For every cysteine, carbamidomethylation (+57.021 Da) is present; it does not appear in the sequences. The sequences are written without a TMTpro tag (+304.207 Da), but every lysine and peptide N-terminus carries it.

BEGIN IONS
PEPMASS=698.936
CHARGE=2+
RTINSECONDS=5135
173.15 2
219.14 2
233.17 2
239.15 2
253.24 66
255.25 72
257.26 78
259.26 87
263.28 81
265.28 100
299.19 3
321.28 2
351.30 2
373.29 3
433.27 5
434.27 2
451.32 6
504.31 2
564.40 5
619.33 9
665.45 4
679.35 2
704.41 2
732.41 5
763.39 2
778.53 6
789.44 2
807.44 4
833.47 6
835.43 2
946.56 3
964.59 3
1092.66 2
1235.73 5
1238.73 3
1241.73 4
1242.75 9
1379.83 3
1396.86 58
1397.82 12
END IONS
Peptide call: QADLTIK
Probability: 85%
Alternative assignments: anything else (15%)
Cleavages seen: 6 of 6
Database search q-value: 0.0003
Protein: Galectin-1 (LGALS1, P48538)
Residues: 94-100
Species: Cricetulus griseus
Stretches of unproven order: none
Marked peaks: parent (1396.86) | b3 (619.33) | b5 (833.47) | y4 (778.53) | y1 (451.32) | y2 (564.40) | b4 (732.41) | b1 (433.27) | y3 (665.45) | b6 (946.56) | y6 (964.59) | b2 (504.31)

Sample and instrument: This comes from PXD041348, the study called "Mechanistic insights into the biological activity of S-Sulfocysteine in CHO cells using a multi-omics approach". Material from Cricetulus griseus was analysed. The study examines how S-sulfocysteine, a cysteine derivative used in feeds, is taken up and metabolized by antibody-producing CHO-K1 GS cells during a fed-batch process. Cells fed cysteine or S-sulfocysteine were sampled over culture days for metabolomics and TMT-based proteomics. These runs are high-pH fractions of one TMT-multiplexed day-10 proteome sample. Cell pellets lysed in RIPA, reduced/alkylated, on-bead trypsin digestion (KingFisher), TMTpro 16plex labeling, mixed, high-pH reversed-phase fractionation; nanoLC on Aurora C18 column with timsTOF Pro in DDA-PASEF positive mode. The sample: run type: fraction series; strain: CHO-K1 GS; material: cells; extract: tryptic peptides, high pH reversed-phase fraction; fraction: fraction 3. Peptides were generated by digestion with trypsin. The instrument used was timsTOF Pro.